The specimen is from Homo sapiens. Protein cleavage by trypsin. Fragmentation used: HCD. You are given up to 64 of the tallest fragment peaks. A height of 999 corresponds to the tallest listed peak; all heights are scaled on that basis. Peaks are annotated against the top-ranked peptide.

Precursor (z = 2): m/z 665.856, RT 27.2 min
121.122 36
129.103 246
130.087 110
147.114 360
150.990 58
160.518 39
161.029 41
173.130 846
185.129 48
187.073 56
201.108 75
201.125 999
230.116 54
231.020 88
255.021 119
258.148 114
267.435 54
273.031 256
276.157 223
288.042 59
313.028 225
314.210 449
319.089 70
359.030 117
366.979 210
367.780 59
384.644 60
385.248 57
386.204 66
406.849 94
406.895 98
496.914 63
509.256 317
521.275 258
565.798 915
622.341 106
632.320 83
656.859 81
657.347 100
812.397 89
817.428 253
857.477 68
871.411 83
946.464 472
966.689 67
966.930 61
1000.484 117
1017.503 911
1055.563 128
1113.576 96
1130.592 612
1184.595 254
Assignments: 129.103 y1-H2O, 130.087 y1-NH3, 147.114 y1, 173.130 a2, 185.129 int LA, 201.125 b2, 258.148 y2-H2O, 276.157 y2, 314.210 b3, 385.248 b4, 386.204 y3-H2O, 509.256 y8(2+), 565.798 y9(2+), 622.341 y10(2+), 657.347 prec-NH3(2+), 817.428 y6, 946.464 y7, 1000.484 y8-NH3, 1017.503 y8, 1055.563 b9, 1130.592 y9, 1184.595 b10
Proposed sequence: SLLAEQREQEK (0.99)
Monoisotopic mass: 1329.6888 Da
Explained intensity: 73%
Protein: Cilia- and flagella-associated protein 45 (CFAP45, Q9UL16)
Position in protein: 273-283